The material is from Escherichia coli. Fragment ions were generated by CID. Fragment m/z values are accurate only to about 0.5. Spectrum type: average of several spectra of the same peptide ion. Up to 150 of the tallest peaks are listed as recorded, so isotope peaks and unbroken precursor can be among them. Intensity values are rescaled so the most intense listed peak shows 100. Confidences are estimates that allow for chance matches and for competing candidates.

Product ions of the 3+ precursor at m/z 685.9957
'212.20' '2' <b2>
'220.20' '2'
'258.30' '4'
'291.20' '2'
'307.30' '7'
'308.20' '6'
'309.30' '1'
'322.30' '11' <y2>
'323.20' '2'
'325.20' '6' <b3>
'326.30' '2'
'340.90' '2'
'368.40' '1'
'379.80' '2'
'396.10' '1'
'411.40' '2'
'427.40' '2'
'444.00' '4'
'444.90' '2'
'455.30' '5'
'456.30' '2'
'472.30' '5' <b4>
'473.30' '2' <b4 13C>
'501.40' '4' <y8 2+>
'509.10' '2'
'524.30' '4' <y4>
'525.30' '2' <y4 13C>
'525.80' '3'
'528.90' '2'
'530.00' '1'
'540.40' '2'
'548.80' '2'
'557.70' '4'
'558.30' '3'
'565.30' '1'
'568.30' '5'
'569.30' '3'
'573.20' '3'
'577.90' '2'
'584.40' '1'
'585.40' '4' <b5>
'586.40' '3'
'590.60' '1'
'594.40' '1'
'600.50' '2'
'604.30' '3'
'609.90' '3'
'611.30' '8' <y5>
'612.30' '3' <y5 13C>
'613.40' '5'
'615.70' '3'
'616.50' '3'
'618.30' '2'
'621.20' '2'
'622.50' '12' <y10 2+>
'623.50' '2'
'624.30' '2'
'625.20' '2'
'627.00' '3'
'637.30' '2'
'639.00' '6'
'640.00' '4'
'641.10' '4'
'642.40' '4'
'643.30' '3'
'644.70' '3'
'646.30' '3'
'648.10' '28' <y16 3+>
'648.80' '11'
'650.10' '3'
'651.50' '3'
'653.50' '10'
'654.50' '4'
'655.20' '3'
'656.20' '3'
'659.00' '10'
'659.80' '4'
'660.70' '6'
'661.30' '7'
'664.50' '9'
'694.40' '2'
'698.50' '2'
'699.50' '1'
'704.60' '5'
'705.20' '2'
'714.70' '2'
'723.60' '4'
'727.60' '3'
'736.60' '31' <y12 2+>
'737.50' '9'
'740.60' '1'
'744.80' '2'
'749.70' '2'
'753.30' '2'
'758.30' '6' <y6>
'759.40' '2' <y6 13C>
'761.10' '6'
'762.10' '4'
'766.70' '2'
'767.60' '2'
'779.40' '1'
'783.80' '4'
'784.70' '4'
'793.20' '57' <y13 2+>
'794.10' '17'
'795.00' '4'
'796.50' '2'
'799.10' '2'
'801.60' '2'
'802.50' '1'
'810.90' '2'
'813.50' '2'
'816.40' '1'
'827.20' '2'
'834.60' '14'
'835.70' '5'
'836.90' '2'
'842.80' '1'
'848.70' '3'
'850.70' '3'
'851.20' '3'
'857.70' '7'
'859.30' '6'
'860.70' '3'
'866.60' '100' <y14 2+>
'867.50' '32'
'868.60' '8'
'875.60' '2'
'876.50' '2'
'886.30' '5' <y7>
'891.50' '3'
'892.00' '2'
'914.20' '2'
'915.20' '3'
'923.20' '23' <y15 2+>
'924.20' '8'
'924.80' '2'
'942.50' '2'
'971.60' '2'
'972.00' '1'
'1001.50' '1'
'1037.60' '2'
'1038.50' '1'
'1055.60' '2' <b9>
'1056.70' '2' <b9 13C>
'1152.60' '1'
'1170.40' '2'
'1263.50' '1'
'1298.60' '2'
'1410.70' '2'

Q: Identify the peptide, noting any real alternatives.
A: NPLFLLDEIDKM[Oxidation]SSDM[Oxidation]R, 0.99

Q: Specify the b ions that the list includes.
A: b2, b3, b4, b5 and b9.